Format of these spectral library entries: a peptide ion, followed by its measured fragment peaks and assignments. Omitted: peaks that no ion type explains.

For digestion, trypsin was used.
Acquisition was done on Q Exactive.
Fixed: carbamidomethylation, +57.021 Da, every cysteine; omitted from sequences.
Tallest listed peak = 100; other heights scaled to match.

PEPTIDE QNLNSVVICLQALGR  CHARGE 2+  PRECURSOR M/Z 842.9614
productMz: 1029.589 | ab: 100.0 | ann: y9+
productMz: 930.521 | ab: 79.0 | ann: y8+
productMz: 817.435 | ab: 54.4 | ann: y7+
productMz: 1329.731 | ab: 45.3 | ann: y12+
productMz: 243.109 | ab: 41.0 | ann: b2+
productMz: 1215.687 | ab: 40.6 | ann: y11+
productMz: 1128.658 | ab: 30.8 | ann: y10+
productMz: 225.098 | ab: 27.2 | ann: b2-H2O+
productMz: 226.082 | ab: 25.0 | ann: b2-NH3+
productMz: 175.119 | ab: 21.5 | ann: y1+
productMz: 356.193 | ab: 21.4 | ann: b3+
productMz: 1442.829 | ab: 20.2 | ann: y13+
productMz: 416.262 | ab: 18.9 | ann: y4+
productMz: 339.167 | ab: 16.1 | ann: b3-NH3+
productMz: 232.141 | ab: 15.3 | ann: y2+
productMz: 540.245 | ab: 15.2 | ann: b5-NH3+
productMz: 800.415 | ab: 14.9 | ann: y7-NH3+
productMz: 342.175 | ab: 13.3 | ann: int(NLN)
Probability correct: 0.99

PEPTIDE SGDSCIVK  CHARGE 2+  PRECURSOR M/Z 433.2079
productMz: 246.181 | ab: 100.0 | ann: y2+
productMz: 606.331 | ab: 96.1 | ann: y5+
productMz: 778.375 | ab: 85.0 | ann: y7+
productMz: 721.353 | ab: 84.5 | ann: y6+
productMz: 363.097 | ab: 69.8 | ann: int(DSC)
productMz: 361.154 | ab: 46.7 | ann: int(SCI)
productMz: 345.086 | ab: 42.5 | ann: int(DSC-H2O)
productMz: 260.086 | ab: 39.7 | ann: b3+
productMz: 359.266 | ab: 33.5 | ann: y3+
productMz: 519.300 | ab: 32.2 | ann: y4+
productMz: 476.179 | ab: 28.5 | ann: int(DSCI)
productMz: 420.119 | ab: 18.1 | ann: int(GDSC)
productMz: 329.109 | ab: 15.9 | ann: b4-H2O+
productMz: 242.076 | ab: 14.5 | ann: b3-H2O+
productMz: 760.357 | ab: 12.4 | ann: y7-H2O+
productMz: 228.169 | ab: 12.3 | ann: y2-H2O+
productMz: 507.147 | ab: 8.3 | ann: b5+
Probability correct: 0.99

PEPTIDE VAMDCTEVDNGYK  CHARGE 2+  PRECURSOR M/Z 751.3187
productMz: 171.113 | ab: 100.0 | ann: b2+
productMz: 1200.480 | ab: 77.3 | ann: y10+
productMz: 201.124 | ab: 74.4 | ann: int(EV-CO)
productMz: 596.266 | ab: 73.3 | ann: y5+
productMz: 925.431 | ab: 71.5 | ann: y8+
productMz: 481.240 | ab: 57.9 | ann: y4+
productMz: 824.375 | ab: 56.3 | ann: y7+
productMz: 695.334 | ab: 55.9 | ann: y6+
productMz: 1085.456 | ab: 55.9 | ann: y9+
productMz: 367.199 | ab: 28.7 | ann: y3+
productMz: 247.075 | ab: 26.5 | ann: int(MD)
productMz: 1332.525 | ab: 25.2 | ann: y11+ 13C
productMz: 1331.527 | ab: 24.0 | ann: y11+
productMz: 175.091 | ab: 23.9 | ann: int(AM-CO)
productMz: 229.119 | ab: 22.0 | ann: int(EV)
productMz: 276.066 | ab: 21.2 | ann: int(DC)
productMz: 579.242 | ab: 19.1 | ann: y5-NH3+
productMz: 318.112 | ab: 18.7 | ann: int(AMD)
productMz: 203.085 | ab: 17.6 | ann: int(AM)
productMz: 464.217 | ab: 15.7 | ann: y4-NH3+
productMz: 1068.436 | ab: 15.3 | ann: y9-NH3+
productMz: 310.177 | ab: 14.9 | ann: y2+
productMz: 908.413 | ab: 14.8 | ann: y8-NH3+
productMz: 1402.573 | ab: 12.8 | ann: y12+
productMz: 407.108 | ab: 11.3 | ann: int(MDC)
productMz: 1183.466 | ab: 10.7 | ann: y10-NH3+
productMz: 287.101 | ab: 9.0 | ann: int(DNG)
Probability correct: 0.99

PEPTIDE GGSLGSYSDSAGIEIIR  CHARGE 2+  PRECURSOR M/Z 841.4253
productMz: 1367.664 | ab: 100.0 | ann: y13+
productMz: 1060.563 | ab: 81.8 | ann: y10+
productMz: 175.119 | ab: 77.6 | ann: y1+
productMz: 201.123 | ab: 47.7 | ann: int(SL)
productMz: 858.502 | ab: 44.7 | ann: y8+
productMz: 1223.624 | ab: 44.0 | ann: y11+
productMz: 1310.654 | ab: 37.6 | ann: y12+
productMz: 173.129 | ab: 32.5 | ann: int(SL-CO)
productMz: 973.520 | ab: 27.8 | ann: y9+
productMz: 700.429 | ab: 27.4 | ann: y6+
productMz: 202.082 | ab: 27.2 | ann: b3+
productMz: 171.113 | ab: 21.4 | ann: int(LG)
productMz: 771.464 | ab: 19.7 | ann: y7+
productMz: 530.327 | ab: 13.7 | ann: y4+
productMz: 441.208 | ab: 13.2 | ann: b6-H2O+
productMz: 297.157 | ab: 13.1 | ann: b4-H2O+
productMz: 258.145 | ab: 11.1 | ann: int(GSL)
productMz: 1042.540 | ab: 10.7 | ann: y10-H2O+
productMz: 183.112 | ab: 10.3 | ann: int(SL-H2O)
productMz: 227.175 | ab: 9.9 | ann: int(II)
productMz: 288.203 | ab: 9.7 | ann: y2+
productMz: 1349.643 | ab: 9.7 | ann: y13-H2O+
productMz: 401.286 | ab: 9.7 | ann: y3+
productMz: 242.151 | ab: 9.4 | ann: int(AGI)
Probability correct: 0.99